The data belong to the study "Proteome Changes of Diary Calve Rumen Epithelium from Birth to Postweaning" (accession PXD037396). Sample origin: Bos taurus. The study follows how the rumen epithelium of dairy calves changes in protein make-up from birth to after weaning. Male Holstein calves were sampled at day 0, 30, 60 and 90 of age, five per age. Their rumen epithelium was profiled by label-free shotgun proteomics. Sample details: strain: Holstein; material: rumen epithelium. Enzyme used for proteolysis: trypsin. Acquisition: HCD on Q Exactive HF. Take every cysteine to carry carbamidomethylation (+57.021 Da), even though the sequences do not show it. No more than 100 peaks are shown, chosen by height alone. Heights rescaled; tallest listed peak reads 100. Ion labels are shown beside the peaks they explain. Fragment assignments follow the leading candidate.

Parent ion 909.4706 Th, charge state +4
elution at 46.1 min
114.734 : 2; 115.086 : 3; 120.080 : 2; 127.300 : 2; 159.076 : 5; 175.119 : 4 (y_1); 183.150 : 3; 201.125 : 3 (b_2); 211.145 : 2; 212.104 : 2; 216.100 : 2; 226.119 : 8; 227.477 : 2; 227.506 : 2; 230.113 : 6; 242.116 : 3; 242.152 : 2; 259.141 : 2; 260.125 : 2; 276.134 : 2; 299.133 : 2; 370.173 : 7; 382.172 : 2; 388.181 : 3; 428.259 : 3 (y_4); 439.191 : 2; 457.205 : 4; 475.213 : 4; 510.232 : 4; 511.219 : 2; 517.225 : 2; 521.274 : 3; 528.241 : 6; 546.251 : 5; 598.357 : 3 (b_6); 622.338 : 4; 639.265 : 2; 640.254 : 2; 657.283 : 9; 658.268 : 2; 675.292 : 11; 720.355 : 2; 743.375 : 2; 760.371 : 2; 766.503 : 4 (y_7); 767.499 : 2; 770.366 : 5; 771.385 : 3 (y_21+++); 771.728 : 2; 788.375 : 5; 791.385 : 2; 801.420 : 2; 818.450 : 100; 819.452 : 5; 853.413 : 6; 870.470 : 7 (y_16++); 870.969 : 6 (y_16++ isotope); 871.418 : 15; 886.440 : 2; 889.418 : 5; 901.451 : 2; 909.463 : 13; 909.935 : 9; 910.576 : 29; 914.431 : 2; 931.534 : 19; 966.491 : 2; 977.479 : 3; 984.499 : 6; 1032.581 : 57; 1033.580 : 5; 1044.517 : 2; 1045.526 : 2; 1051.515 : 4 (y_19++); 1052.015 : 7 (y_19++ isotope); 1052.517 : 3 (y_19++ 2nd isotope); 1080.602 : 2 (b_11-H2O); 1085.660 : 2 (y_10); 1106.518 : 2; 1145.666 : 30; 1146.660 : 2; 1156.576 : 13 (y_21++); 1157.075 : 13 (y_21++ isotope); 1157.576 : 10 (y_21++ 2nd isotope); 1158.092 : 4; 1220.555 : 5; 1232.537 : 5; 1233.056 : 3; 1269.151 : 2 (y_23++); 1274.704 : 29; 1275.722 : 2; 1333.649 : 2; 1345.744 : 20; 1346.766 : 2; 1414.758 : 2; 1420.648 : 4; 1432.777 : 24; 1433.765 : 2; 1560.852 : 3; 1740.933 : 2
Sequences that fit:
1. VTGVQLLQTSAPQPISCDPSTMTHGYVPIKPGVR | 90%
Elemental formula: C159H260N44O49S2 | Theoretical neutral mass: 3633.8647 Da | Mass error: -3.1 ppm | Matched intensity: 13% | Source protein: Epoxide hydrolase 2 (EPHX2, F6QS88) | Residues the ladder does not order: V1-T2, G3-L6, L7-A11, P12-Q13, P14-I15, S16-D18, P19-H24, G25-V27, P28-K30, P31-V33